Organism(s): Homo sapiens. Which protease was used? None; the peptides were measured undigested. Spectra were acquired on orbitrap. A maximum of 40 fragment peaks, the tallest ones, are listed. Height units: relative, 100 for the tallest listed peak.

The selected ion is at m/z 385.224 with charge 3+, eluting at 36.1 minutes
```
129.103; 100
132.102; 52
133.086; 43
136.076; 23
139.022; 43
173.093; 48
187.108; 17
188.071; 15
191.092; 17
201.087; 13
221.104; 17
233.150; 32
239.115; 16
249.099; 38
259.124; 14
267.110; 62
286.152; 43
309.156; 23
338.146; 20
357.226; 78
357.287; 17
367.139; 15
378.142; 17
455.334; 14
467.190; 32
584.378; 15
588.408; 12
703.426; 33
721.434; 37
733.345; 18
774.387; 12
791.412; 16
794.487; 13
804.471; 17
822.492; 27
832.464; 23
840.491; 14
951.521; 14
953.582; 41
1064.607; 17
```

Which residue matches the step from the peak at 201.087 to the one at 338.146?
It works out to 137.059, which fits histidine (H) (residue mass 137.059).

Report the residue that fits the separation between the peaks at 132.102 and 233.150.
The gap comes to 101.048. The residue that fits is threonine (T), residue mass 101.048.

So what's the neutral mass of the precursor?
1152.650 Da, i.e. (m/z − 1.00728) × 3.

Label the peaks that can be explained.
[(132.10, "y1"), (173.09, "a2"), (201.09, "b2"), (233.15, "y2"), (338.15, "b3"), (455.33, "int. VKKV"), (467.19, "b4"), (588.41, "y5"), (953.58, "y8"), (1064.61, "y9-H2O")]

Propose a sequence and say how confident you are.
AEHEVKKVTL
Conf.: firm
Other contenders: none close

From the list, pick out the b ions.
b2, b3 and b4.

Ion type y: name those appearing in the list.
y1, y2, y5 and y8.